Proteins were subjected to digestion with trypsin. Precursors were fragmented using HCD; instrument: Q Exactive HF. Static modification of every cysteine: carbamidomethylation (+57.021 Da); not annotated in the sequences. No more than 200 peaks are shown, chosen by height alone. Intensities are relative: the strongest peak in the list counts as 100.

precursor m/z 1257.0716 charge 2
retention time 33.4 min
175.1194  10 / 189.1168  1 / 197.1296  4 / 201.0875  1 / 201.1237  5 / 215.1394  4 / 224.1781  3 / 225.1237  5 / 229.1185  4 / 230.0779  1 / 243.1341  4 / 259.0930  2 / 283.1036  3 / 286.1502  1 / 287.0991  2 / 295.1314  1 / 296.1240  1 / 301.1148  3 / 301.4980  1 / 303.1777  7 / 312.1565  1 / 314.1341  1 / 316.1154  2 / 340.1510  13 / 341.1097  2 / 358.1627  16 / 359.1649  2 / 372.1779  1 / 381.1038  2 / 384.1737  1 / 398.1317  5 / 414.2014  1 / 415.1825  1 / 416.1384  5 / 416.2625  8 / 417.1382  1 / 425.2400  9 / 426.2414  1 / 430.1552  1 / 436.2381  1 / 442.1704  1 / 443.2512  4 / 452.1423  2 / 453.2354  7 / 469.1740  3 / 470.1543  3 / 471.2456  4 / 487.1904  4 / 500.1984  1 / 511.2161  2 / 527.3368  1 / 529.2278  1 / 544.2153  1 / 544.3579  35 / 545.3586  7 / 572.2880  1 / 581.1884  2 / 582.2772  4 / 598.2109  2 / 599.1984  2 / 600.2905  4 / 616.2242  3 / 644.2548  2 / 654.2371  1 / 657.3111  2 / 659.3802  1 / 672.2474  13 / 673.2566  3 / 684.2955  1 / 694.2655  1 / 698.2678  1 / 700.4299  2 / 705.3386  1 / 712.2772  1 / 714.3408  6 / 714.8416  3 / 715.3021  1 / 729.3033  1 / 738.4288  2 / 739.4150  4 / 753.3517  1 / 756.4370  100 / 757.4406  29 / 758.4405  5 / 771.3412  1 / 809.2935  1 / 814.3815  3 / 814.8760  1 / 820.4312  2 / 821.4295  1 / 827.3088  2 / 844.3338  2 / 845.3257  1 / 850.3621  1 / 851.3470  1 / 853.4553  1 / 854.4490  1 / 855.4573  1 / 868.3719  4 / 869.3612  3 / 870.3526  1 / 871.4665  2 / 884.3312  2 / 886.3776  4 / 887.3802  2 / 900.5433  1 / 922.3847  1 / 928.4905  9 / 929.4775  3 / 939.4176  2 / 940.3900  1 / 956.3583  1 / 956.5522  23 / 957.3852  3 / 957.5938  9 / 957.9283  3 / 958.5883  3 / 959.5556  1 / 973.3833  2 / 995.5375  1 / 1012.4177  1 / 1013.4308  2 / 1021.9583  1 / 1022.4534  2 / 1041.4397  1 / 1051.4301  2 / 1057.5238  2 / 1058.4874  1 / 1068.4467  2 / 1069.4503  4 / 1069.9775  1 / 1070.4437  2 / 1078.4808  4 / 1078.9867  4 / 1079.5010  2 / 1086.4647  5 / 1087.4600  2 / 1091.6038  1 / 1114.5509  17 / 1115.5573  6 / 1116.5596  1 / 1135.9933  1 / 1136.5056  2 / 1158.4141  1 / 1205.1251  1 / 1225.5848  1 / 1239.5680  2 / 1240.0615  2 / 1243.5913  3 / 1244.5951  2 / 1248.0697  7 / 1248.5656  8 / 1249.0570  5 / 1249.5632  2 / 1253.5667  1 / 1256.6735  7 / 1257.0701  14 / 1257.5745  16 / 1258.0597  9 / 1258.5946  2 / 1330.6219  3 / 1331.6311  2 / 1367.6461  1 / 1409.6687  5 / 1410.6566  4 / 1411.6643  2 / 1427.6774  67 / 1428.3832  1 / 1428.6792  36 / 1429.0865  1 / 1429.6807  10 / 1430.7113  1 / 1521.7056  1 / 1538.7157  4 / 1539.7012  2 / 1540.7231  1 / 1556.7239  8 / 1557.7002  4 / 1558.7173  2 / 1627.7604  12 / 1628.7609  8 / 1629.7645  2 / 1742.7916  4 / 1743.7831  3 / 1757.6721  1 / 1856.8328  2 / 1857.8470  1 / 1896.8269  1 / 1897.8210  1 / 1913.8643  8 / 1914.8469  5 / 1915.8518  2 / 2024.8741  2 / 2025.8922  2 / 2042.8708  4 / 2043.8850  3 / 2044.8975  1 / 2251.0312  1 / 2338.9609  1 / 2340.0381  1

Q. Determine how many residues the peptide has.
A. Residue count: 23.

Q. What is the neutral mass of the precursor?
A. By the relation M = (m/z − 1.00728) × 2, M is 2512.129 Da.

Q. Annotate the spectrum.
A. 175.1194 -> y1; 201.0875 -> internal AE; 201.1237 -> internal LD-28; 215.1394 -> a2; 225.1237 -> b2-18; 229.1185 -> internal LD; 230.0779 -> internal ND; 243.1341 -> b2; 283.1036 -> internal EGN-18; 286.1502 -> y2-17; 287.0991 -> internal GND; 296.1240 -> internal EPS-18; 301.1148 -> internal EGN; 303.1777 -> y2; 314.1341 -> internal EPS; 316.1154 -> internal DAE; 340.1510 -> b3-18; 358.1627 -> b3; 359.1649 -> b3 iso1; 414.2014 -> internal IEGN; 415.1825 -> internal DIEG; 416.2625 -> y3; 430.1552 -> internal NDAE; 443.2512 -> a4; 453.2354 -> b4-18; 471.2456 -> b4; 500.1984 -> internal PSEGE; 527.3368 -> y4-17; 544.3579 -> y4; 545.3586 -> y4 iso1; 582.2772 -> b5-18; 600.2905 -> b5; 657.3111 -> b6; 659.3802 -> y5; 705.3386 -> y13-18(2+); 714.3408 -> y13(2+); 714.8416 -> y13(2+) iso1; 738.4288 -> y6-18; 739.4150 -> y6-17; 753.3517 -> b7-18; 756.4370 -> y6; 757.4406 -> y6 iso1; 758.4405 -> y6 iso2; 814.3815 -> y15(2+); 814.8760 -> y15(2+) iso1; 853.4553 -> y7-18; 854.4490 -> y7-17; 855.4573 -> y7-17 iso1; 868.3719 -> b8-18; 869.3612 -> b8-17; 871.4665 -> y7; 886.3776 -> b8; 887.3802 -> b8 iso1; 928.4905 -> y8; 939.4176 -> b9-18; 940.3900 -> b9-17; 1013.4308 -> y19-17(2+); 1021.9583 -> y19(2+); 1022.4534 -> y19(2+) iso1; 1057.5238 -> y9; 1068.4467 -> b10-18; 1069.9775 -> y20-17(2+); 1078.4808 -> y20(2+); 1078.9867 -> y20(2+) iso1; 1086.4647 -> b10; 1087.4600 -> b10 iso1; 1114.5509 -> y10; 1115.5573 -> y10 iso1; 1116.5596 -> y10 iso2; 1135.9933 -> y21(2+); 1225.5848 -> y11-18; 1243.5913 -> y11; 1244.5951 -> y11 iso1; 1248.0697 -> prec-18(2+); 1248.5656 -> prec-18(2+) iso1; 1249.0570 -> prec-18(2+) iso2; 1249.5632 -> prec-18(2+) iso3; 1257.0701 -> prec(2+); 1257.5745 -> prec(2+) iso1; 1330.6219 -> y12; 1331.6311 -> y12 iso1; 1409.6687 -> y13-18; 1427.6774 -> y13; 1428.6792 -> y13 iso1; 1429.6807 -> y13 iso2; 1538.7157 -> y14-18; 1556.7239 -> y14; 1627.7604 -> y15; 1628.7609 -> y15 iso1; 1629.7645 -> y15 iso2; 1742.7916 -> y16; 1743.7831 -> y16 iso1; 1856.8328 -> y17; 1857.8470 -> y17 iso1; 1896.8269 -> y18-17; 1897.8210 -> y18-17 iso1; 1913.8643 -> y18; 2024.8741 -> y19-18; 2025.8922 -> y19-18 iso1; 2042.8708 -> y19; 2043.8850 -> y19 iso1; 2044.8975 -> y19 iso2

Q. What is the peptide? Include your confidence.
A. ELDIEGNDAEPSEGEGDPDKIQR (very strong, 99%)

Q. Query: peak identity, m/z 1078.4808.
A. At m/z 1078.4808 the ion is y20(2+), which denotes the last 20 residues (IEGNDAEPSEGEGDPDKIQR), charge 2+.

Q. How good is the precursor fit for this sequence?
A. Referenced to the computed m/z of 1257.0673, the error is +3.4 ppm.

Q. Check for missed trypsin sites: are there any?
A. Yes: after K20 (1 in all).

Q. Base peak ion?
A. The m/z 756.4370 peak is y6, meaning the last 6 residues (PDKIQR), charge 1+.